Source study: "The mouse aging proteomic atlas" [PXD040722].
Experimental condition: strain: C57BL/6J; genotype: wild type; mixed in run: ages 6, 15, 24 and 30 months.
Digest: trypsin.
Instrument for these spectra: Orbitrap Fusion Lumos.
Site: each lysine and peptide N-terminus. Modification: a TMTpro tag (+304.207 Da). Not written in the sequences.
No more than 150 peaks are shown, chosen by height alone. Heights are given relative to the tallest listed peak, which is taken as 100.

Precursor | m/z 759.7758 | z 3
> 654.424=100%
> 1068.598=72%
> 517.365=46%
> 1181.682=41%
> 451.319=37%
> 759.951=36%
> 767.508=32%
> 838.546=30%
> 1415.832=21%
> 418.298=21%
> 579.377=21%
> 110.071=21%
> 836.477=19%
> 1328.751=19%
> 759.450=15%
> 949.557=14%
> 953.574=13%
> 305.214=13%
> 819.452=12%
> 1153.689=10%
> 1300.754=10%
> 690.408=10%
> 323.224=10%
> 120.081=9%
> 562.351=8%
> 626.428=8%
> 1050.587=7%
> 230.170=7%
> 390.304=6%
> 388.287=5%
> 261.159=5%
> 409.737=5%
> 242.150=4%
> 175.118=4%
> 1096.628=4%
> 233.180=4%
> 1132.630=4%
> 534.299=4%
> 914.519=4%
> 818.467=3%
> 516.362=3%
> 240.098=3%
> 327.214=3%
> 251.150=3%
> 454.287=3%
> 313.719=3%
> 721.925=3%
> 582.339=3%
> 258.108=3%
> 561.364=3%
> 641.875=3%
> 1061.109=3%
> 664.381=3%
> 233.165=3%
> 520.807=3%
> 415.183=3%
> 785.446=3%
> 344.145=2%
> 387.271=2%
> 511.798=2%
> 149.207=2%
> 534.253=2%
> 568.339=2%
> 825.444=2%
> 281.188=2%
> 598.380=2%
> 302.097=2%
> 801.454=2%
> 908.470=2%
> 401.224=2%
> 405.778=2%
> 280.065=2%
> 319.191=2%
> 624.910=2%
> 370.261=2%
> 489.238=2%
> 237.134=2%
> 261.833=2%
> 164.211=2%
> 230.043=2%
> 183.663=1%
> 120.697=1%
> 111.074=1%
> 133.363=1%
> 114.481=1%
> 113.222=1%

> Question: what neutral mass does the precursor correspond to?
2276.306 Da, found by subtracting 1.00728 from the m/z and multiplying the difference by 3.

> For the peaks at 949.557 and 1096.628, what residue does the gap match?
That is a gap of 147.071, so it matches phenylalanine (F) (residue mass 147.068).

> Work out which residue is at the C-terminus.
K, lysine.

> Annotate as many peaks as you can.
ion	m/z
imm. H	110.071
imm. H iso1	111.074
imm. F	120.081
internal-LF-CO	233.165
internal-VH	237.134
internal-QE-H2O	240.098
internal-LQ	242.150
internal-HI	251.150
internal-QE	258.108
internal-LF	261.159
internal-AN[+0.9840]D	302.097
tag ion	305.214
internal-N[+0.9840]DL	344.145
a1+	390.304
y4-H2O++	409.737
internal-IAN[+0.9840]D	415.183
b1+	418.298
y1+	451.319
b2+	517.365
y2-H2O+	561.364
y2-NH3+	562.351
y2+	579.377
b8-H2O++	582.339
a3+	626.428
b3+	654.424
y3-H2O+	690.408
b4+	767.508
b11++	785.446
y4-H2O+	818.467
y4-NH3+	819.452
y4+	836.477
b5+	838.546
y5+	949.557
b6+	953.574
b7-H2O+	1050.587
b7+	1068.598
y6+	1096.628
a8+	1153.689
b8+	1181.682
a9+	1300.754
b9+	1328.751

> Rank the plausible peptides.
1) IVHIAN[+0.9840]DLFLQEQK, 0.99